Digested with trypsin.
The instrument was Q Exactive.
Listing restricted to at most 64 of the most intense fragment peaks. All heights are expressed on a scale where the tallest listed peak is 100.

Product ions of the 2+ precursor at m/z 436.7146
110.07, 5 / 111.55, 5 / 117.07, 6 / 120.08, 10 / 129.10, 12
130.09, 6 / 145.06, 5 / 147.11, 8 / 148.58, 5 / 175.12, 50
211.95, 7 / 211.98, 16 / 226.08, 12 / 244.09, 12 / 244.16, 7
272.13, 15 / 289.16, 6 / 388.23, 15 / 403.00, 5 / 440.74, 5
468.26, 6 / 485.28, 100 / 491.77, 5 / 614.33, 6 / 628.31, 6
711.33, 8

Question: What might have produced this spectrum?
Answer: GSNEPVNR - 99%

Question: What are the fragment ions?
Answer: 175.12 = y1; 289.16 = y2; 388.23 = y3; 485.28 = y4; 614.33 = y5; 145.06 = b2; 272.13 = y2-NH3; 468.26 = y4-NH3; 117.07 = a2; 226.08 = int. NE-H2O; 244.09 = int. NE

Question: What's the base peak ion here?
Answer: It is y4 at m/z 485.28: the last 4 residues (PVNR), charge 1+.

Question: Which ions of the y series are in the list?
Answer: y1, y2, y3, y4 and y5.

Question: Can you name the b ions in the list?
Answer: b2.

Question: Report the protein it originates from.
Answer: Homoserine O-acetyltransferase (metAA, P54167), residues 268 to 275.